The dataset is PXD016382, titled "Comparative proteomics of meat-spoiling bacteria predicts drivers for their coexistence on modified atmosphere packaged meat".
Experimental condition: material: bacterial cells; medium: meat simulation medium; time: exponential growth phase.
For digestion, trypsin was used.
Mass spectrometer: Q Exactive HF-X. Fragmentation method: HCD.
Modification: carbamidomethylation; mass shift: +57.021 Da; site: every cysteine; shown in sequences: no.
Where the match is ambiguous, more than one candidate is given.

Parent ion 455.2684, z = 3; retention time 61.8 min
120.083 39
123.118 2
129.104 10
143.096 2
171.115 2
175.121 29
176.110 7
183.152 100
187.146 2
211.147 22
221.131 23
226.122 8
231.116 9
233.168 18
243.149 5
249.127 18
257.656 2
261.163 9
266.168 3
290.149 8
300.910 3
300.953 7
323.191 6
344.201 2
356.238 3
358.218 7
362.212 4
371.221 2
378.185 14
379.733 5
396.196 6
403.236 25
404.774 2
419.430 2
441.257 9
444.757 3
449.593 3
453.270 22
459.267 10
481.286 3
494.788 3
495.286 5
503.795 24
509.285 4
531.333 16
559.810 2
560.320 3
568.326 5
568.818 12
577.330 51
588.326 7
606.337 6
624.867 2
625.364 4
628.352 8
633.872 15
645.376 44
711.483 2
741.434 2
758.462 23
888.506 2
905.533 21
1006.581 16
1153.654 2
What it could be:
- PIFTFINKLDR | very strong, 99%
Modifications: none | Mass error: +12.7 ppm | Share of listed intensity explained: 92% | Specificity: one end was not made by the enzyme | Order not fixed by the main ion series: none
Peaks accounted for: {"a2": 183.15, "y9++": 577.33, "y5": 645.38, "F immonium": 120.08, "y1": 175.12, "y3": 403.24, "y8++": 503.80, "int. FT-CO": 221.13, "y6": 758.46, "b2": 211.15, "y7++": 453.27, "y7": 905.53, "int. FT": 249.13, "int. IF-CO": 233.17, "y4": 531.33, "y8": 1006.58, "y10++": 633.87, "int. FTF-H2O": 378.19, "y9-NH3++": 568.82, "b4": 459.27, "int. IF": 261.16, "int. FT-H2O": 231.12, "b4-H2O": 441.26, "y2": 290.15, "y5-NH3": 628.35, "b5-H2O": 588.33, "b3": 358.22, "b5": 606.34, "y5++": 323.19, "int. FTF": 396.20, "y9-H2O++": 568.33, "y6++": 379.73, "int. NK": 243.15, "y8-NH3++": 495.29, "y10-NH3++": 625.36, "int. IFT": 362.21, "int. IFTF": 509.29, "y8-H2O++": 494.79, "b8++": 481.29, "p-NH3+++": 449.59, "y7-NH3++": 444.76, "y4++": 266.17, "y4-NH3++": 257.66, "y6-NH3": 741.43, "y7-NH3": 888.51, "int. IFT-H2O": 344.20, "y9": 1153.65, "y10-H2O++": 624.87, "y6-NH3++": 371.22}